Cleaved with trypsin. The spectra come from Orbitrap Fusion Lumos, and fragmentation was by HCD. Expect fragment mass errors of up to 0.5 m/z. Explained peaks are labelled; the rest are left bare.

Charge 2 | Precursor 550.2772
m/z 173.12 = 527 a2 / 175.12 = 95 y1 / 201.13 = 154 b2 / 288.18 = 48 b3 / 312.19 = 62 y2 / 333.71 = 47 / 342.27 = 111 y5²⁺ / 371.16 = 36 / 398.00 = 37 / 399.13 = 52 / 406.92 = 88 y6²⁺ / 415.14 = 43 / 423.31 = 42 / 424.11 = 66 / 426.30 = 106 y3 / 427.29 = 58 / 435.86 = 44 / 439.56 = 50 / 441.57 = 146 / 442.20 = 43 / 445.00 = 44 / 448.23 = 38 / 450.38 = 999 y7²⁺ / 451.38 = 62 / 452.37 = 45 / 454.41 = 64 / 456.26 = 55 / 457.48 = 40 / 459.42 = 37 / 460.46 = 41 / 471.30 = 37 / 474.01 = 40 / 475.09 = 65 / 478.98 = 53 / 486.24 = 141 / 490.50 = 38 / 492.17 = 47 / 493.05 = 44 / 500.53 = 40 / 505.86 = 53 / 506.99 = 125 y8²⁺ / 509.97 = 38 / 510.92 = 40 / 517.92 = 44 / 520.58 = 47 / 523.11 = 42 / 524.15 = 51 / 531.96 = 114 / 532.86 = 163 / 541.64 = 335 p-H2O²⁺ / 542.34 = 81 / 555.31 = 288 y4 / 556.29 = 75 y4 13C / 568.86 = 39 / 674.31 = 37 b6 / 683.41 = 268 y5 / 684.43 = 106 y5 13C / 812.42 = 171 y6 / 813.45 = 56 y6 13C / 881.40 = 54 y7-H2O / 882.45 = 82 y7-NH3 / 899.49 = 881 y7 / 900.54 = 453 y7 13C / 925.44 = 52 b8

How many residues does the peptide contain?
Residue count: 9.

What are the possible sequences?
SISEKENHR (0.99)

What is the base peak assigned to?
The ion at m/z 450.38 is y7²⁺, corresponding to the last 7 residues (SEKENHR), charge 2+.

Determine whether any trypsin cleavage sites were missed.
The chain stayed uncut after K5, which makes 1.

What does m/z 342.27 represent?
m/z 342.27 is y5²⁺: the last 5 residues (KENHR), charge 2+.

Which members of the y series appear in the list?
y1, y2, y3, y4, y5, y6, y7 and y8.